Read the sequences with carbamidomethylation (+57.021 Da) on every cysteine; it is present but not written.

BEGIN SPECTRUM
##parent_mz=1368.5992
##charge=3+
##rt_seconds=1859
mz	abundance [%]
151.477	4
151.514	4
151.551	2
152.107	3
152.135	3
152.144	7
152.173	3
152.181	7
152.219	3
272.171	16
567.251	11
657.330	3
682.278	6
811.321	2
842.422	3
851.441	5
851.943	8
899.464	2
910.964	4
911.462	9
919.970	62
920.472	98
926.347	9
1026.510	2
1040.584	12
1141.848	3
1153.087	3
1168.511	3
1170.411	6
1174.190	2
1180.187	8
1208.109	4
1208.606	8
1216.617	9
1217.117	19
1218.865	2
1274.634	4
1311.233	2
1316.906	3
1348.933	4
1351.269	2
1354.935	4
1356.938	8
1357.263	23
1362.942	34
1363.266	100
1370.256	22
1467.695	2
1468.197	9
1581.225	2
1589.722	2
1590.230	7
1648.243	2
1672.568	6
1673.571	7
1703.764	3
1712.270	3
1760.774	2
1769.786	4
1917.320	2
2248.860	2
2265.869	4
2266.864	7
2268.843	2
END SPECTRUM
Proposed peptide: GKHEDDEDEDEEEDQPRPDHPPQRPSRPEQQEPR (confidence 0.90)
Mass error: -2.8 ppm; Share of listed intensity explained: 51%; Bonds covered: 10 of 33; Order taken from the database: G1-D5, E9-D10, E11-D14, Q15-D19, P21-E29, Q30-E32, P33-R34
Ion assignments: {"272.171": "y2+", "567.251": "b5+", "657.330": "y5+", "682.278": "b6+", "811.321": "b7+", "851.441": "y14++", "851.943": "y14++ isotope", "910.964": "y15-H2O++", "911.462": "y15-NH3++", "919.970": "y15++", "920.472": "y15++ isotope", "926.347": "b8+", "1170.411": "b10+", "1208.109": "y20-NH3++", "1208.606": "y20-NH3++ isotope", "1216.617": "y20++", "1217.117": "y20++ isotope", "1467.695": "y24++", "1581.225": "y26-NH3++", "1589.722": "y26++", "1590.230": "y26++ isotope", "1672.568": "b14+", "1673.571": "b14+ isotope", "1760.774": "y29-NH3++", "2265.869": "b19+", "2266.864": "b19+ isotope"}

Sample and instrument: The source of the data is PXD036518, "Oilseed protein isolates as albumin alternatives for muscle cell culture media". The sample: organism: Glycine max; material: soybean protein isolate; extract: alkaline extraction, acid precipitation, soluble at pH 7.2, ultrafiltration 3 kDa. Protein digestion was performed with trypsin. Which instrument and fragmentation? Orbitrap Exploris 480 and HCD.